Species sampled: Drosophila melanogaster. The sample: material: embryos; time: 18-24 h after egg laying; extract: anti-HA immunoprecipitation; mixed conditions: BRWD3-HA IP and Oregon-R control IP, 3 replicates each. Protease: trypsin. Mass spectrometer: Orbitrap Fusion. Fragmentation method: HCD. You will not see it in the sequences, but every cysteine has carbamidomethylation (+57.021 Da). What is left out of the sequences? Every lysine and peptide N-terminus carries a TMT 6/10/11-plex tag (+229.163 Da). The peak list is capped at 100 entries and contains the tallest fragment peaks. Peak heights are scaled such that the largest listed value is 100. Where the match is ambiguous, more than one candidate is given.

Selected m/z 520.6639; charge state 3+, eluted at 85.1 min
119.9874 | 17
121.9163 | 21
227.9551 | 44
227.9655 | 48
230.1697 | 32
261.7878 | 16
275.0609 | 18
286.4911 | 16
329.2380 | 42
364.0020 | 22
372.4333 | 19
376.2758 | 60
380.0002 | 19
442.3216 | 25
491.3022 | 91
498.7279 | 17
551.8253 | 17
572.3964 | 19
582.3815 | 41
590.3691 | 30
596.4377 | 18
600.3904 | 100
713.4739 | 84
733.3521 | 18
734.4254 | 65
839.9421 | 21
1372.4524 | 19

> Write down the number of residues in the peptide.
Residue count: 11.

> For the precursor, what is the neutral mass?
Neutral mass = 3 × (m/z − 1.00728) = 1558.970 Da.

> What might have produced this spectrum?
VIGTLLGSVDK
P(correct): 99%

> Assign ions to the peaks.
tag ion at 230.1697 | b1 at 329.2380 | y1 at 376.2758 | b2 at 442.3216 | y2 at 491.3022 | a4 at 572.3964 | b4-H2O at 582.3815 | y3 at 590.3691 | b4 at 600.3904 | b5 at 713.4739 | y5 at 734.4254